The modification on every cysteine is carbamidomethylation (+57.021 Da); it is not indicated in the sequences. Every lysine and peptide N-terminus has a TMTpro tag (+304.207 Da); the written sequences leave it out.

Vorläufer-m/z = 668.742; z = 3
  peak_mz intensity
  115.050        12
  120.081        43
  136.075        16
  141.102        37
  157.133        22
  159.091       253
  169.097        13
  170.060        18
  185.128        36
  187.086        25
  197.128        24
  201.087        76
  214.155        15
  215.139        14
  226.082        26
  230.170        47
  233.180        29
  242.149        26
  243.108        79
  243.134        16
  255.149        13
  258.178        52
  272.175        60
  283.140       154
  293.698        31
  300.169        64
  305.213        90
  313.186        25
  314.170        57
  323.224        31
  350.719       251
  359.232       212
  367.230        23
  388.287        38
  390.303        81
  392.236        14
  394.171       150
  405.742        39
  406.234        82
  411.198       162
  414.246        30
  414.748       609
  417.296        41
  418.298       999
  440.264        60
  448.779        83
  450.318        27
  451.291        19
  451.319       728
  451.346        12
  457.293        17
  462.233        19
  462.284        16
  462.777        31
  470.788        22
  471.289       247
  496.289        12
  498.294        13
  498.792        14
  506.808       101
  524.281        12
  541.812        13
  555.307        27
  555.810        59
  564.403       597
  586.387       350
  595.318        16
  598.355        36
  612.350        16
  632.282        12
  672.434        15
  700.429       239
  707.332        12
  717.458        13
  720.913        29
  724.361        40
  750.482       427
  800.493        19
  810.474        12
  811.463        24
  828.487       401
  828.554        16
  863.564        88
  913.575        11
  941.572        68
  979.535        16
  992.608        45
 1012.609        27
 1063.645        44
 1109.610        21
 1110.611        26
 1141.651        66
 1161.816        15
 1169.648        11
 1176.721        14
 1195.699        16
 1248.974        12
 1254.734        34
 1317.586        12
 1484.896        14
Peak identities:
451.32,y1 +K
564.40,y2 +L
750.48,y3 +W
863.56,y4 +L
992.61,y5 +E
1063.65,y6 +A
1176.72,y7 +L
418.30,b1 +I
586.39,b3 +PA
700.43,b4 +N
828.49,b5 +Q
941.57,b6 +L
1012.61,b7 +A
1141.65,b8 +E
1254.73,b9 +L
367.23,y3-NH3++
810.47,b5-H2O
811.46,b5-NH3
390.30,a1
672.43,a4
800.49,a5
913.58,a6
141.10,int PA-CO
157.13,int LA-CO
169.10,int PA
185.13,int LA
201.09,int AE
214.16,int QL-CO
215.14,int EL-CO
242.15,int QL
243.11,int NQ
243.13,int EL
272.18,int LW-CO
283.14,int PAN
300.17,int LW
313.19,int QLA
314.17,int LAE
411.20,int PANQ
524.28,int PANQL
595.32,int PANQLA
159.09,imm. W
305.21,cleaved tag
Proposed sequence: IPANQLAELWLK
Confidence: 99%
Close rivals: none
PTMs: only the fixed ones; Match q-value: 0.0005; Protein's organism: Homo sapiens; Neutral mass: 2003.204 Da

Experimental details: Organism(s): Homo sapiens. The proteins were cleaved with trypsin. Mass spectrometer: Orbitrap Exploris 480. Fragmentation method: HCD.